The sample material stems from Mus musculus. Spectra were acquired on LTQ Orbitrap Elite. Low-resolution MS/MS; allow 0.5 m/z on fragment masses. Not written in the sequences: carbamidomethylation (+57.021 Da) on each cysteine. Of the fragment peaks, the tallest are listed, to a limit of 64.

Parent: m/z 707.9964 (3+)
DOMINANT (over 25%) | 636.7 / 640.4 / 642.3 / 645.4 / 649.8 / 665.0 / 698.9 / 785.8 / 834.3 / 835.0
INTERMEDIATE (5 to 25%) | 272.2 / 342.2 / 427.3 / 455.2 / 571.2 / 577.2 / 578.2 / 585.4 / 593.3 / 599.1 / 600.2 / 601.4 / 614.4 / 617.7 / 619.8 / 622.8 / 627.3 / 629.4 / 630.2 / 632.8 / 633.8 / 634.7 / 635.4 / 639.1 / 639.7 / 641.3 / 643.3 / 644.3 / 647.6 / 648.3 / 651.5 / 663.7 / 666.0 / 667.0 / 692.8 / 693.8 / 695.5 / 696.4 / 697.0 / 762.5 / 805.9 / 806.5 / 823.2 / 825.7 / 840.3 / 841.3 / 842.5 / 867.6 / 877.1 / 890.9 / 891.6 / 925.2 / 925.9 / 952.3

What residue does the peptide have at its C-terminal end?
R, that is, arginine.

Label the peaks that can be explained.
[(272.2, "y2"), (342.2, "b3"), (455.2, "b4"), (577.2, "b11(2+)"), (585.4, "y9(2+)"), (599.1, "y4"), (614.4, "y5-H3PO4"), (629.4, "y11-H3PO4(2+)"), (640.4, "y16(3+)"), (649.8, "y10(2+)"), (762.5, "b14(2+)"), (785.8, "y13(2+)"), (834.3, "y14(2+)"), (841.3, "y6"), (877.1, "b16-H3PO4(2+)"), (890.9, "y15(2+)"), (925.9, "b16(2+) or b17-H3PO4(2+)")]

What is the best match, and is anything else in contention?
* FGHIPSKGETVQEICS(ph)PR (confidence 99%)